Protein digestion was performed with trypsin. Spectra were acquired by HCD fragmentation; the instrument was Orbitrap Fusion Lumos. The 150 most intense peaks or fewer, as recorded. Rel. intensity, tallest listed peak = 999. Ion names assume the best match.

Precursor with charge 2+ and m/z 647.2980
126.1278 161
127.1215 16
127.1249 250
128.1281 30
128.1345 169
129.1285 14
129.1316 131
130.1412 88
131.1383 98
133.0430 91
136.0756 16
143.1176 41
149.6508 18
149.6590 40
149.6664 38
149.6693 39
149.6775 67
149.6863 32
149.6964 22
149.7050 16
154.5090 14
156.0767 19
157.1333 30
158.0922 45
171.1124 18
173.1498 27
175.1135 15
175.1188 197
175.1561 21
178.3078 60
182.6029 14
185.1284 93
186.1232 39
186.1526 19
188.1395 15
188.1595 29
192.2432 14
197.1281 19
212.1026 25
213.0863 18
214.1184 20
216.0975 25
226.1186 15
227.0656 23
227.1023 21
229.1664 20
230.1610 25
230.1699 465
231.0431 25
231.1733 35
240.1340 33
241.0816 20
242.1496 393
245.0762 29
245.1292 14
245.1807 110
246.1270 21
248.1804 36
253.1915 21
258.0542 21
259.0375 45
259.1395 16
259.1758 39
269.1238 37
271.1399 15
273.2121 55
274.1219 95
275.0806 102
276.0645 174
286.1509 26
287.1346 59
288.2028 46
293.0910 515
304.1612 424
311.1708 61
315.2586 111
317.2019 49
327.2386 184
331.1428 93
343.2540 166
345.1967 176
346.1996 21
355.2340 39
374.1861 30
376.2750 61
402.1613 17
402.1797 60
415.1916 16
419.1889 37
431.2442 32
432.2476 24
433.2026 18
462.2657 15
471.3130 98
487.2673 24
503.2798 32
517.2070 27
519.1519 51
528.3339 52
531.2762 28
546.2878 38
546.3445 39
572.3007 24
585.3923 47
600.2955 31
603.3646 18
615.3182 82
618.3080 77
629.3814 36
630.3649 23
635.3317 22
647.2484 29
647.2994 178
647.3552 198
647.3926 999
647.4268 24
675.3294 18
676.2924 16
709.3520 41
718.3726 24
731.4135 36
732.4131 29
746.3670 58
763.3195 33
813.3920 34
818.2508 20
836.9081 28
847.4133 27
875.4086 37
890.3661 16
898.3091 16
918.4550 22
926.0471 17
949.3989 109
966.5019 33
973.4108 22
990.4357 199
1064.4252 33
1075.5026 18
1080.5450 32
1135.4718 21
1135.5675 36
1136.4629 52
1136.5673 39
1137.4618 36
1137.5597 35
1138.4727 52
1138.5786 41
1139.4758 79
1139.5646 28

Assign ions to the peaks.
y1 175.1188 | y2 304.1612 | y3 419.1889 | y5 676.2924 | y6 763.3195 | y7 949.3989 | b1 345.1967 | b2 531.2762 | b3 618.3080 | b4 746.3670 | b5 875.4086 | b6 990.4357 | y1-NH3 158.0922 | y2-H2O 286.1509 | y2-NH3 287.1346 | y3-NH3 402.1613 | b3-H2O 600.2955 | b6-NH3 973.4108 | a1 317.2019 | a2 503.2798 | a4 718.3726 | a5 847.4133 | precursor(2+) 647.2994 | internal WSQ 402.1797 | tag ion 230.1699 | reporter ion 126.1278 | reporter ion 127.1215 | reporter ion 127.1249 | reporter ion 128.1281 | reporter ion 128.1345 | reporter ion 129.1285 | reporter ion 129.1316 | reporter ion 130.1412 | reporter ion 131.1383 | tag ion iso1 231.1733 | b1 iso1 346.1996

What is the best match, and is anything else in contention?
(tmt)-DWSQEDER, 0.99

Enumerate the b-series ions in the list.
b1, b2, b3, b4, b5 and b6.

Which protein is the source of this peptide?
Succinate--CoA ligase [ADP-forming] subunit beta, mitochondrial (Sucla2, Q9Z2I9), residues 293 to 300.

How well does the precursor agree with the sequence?
With a calculated m/z of 647.2991, the error comes to -1.7 ppm.

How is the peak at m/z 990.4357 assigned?
Identity of m/z 990.4357: b6 - the first 6 residues (DWSQED), charge 1+.